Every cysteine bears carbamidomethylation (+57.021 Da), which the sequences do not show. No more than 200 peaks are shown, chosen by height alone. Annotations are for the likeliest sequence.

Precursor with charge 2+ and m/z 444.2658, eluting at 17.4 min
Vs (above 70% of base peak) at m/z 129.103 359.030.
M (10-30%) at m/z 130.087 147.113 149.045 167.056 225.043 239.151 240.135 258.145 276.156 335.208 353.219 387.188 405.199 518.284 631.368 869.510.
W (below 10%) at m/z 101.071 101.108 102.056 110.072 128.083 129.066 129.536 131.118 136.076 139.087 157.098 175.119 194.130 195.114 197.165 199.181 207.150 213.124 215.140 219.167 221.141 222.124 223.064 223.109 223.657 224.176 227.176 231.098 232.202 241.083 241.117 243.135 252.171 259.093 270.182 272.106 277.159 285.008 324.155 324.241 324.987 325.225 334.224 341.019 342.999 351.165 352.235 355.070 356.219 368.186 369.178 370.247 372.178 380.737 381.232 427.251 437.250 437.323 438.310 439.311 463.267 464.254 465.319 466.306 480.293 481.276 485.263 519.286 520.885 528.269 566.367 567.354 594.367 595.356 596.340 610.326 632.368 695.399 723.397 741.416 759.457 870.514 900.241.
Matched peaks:
ion	m/z
y1	147.113
y2	276.156
y3	405.199
y4	518.284
y5	631.368
y6	759.457
b3	370.247
b6	741.416
y1-18	129.103
y1-17	130.087
y2-18	258.145
y3-18	387.188
b2-18	239.151
b2-17	240.135
b3-18	352.235
b3-17	353.219
b4-18	465.319
b4-17	466.306
b5-18	594.367
a1	101.071
internal LIE	356.219
internal IEE	372.178
internal LIEE	485.263
immonium K	101.108
immonium E	102.056
y2 iso1	277.159
y4 iso1	519.286
y5 iso1	632.368
Potential peptides:
1. QKLIEEK [very high]
Mods: none
Calculated monoisotopic mass: 886.5124 Da
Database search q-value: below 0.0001
Precursor neutral mass: 886.517 Da

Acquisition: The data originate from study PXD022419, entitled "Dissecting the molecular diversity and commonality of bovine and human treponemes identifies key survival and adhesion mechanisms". Sample details: material: cell pellet. The sample was digested using trypsin. Instrument used: Q Exactive.